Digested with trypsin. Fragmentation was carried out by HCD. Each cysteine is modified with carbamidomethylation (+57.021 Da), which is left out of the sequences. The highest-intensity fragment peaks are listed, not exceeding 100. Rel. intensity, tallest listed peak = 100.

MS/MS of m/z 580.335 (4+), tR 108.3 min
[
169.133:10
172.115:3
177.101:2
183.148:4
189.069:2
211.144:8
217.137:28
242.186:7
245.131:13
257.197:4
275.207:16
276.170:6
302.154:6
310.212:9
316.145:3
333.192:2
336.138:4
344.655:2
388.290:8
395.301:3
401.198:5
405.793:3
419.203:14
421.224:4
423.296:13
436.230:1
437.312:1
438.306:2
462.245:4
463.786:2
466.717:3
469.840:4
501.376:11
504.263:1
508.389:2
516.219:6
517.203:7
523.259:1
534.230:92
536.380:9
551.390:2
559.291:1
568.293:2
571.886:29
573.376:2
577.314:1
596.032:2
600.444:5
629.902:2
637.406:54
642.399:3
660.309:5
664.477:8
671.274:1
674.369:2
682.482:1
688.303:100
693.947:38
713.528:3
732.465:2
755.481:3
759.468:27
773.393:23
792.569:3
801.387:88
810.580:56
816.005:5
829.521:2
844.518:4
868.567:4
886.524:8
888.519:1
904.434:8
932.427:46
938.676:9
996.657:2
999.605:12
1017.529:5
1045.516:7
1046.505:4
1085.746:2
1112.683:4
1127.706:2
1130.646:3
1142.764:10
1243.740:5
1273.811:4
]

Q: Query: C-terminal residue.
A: Lysine, K.

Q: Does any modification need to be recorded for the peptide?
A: Modifications to report: none.

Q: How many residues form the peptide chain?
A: 20 amino acid residues.

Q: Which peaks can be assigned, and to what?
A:
275.207 → y2 +KK
388.290 → y3 +L
501.376 → y4 +L
600.444 → y5 +V
713.528 → y6 +L
810.580 → y7 +P
405.793 → y7²⁺
938.676 → y8 +K
469.840 → y8²⁺
1085.746 → y9 +F
1142.764 → y10 +G
571.886 → y10²⁺
1273.811 → y11 +M
637.406 → y11²⁺
693.947 → y12²⁺ +L
759.468 → y13²⁺ +M
816.005 → y14²⁺ +L
844.518 → y15²⁺ +G
419.203 → b3 +RFD
534.230 → b4 +D
316.145 → b5²⁺ +P
688.303 → b6 +G
344.655 → b6²⁺
801.387 → b7 +L
401.198 → b7²⁺
932.427 → b8 +M
466.717 → b8²⁺
1045.516 → b9 +L
523.259 → b9²⁺
257.197 → y2-H2O
516.219 → b4-H2O
517.203 → b4-NH3
671.274 → b6-NH3
660.309 → a6
773.393 → a7
904.434 → a8
183.148 → internal-PL-CO
189.069 → internal-MG
211.144 → internal-PL
217.137 → internal-LM-CO
242.186 → internal-LK
245.131 → internal-LM
276.170 → internal-FK
302.154 → internal-GLM
310.212 → internal-PLV
333.192 → internal-GFK
336.138 → internal-MGF
423.296 → internal-PLVL
438.306 → internal-KPLV
536.380 → internal-PLVLL
664.477 → internal-PLVLLK

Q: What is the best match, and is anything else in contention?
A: RFDDPGLMLMGFKPLVLLKK
Confidence in the match: firm